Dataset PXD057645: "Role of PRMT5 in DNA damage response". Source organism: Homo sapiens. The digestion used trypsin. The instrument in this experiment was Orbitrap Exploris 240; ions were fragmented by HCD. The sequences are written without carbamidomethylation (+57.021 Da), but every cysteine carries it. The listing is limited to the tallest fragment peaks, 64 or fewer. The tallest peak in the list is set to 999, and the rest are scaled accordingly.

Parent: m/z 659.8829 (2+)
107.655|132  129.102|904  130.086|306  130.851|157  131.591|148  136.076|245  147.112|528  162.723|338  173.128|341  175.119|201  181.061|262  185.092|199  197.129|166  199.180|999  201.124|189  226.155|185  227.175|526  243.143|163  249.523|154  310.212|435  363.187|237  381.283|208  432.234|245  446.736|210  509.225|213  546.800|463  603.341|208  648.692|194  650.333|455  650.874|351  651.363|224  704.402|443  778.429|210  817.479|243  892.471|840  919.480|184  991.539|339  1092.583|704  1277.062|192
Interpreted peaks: 147.112 y1 | 363.187 y3 | 650.333 y6 | 778.429 y7 | 892.471 y8 | 446.736 y8++ | 991.539 y9 | 1092.583 y10 | 546.800 y10++ | 603.341 y11++ | 227.175 b2 | 129.102 y1-H2O | 130.086 y1-NH3 | 310.212 b3-H2O | 199.180 a2 | 650.874 precursor-H2O++ | 651.363 precursor-NH3++ | 173.128 internal TV-CO | 201.124 internal TV | 243.143 internal NK
Candidate: LLTVNKSSLSEK - 0.99
PTMs: none; Chemical formula: C57H103N15O20; Cleavages seen: 8 of 11; Protein: Ubiquitin carboxyl-terminal hydrolase 10 (USP10, Q14694); Protein positions: 507-518; Neutral mass: 1317.751 Da; Order not shown by the fragments: S7-L9, S10-E11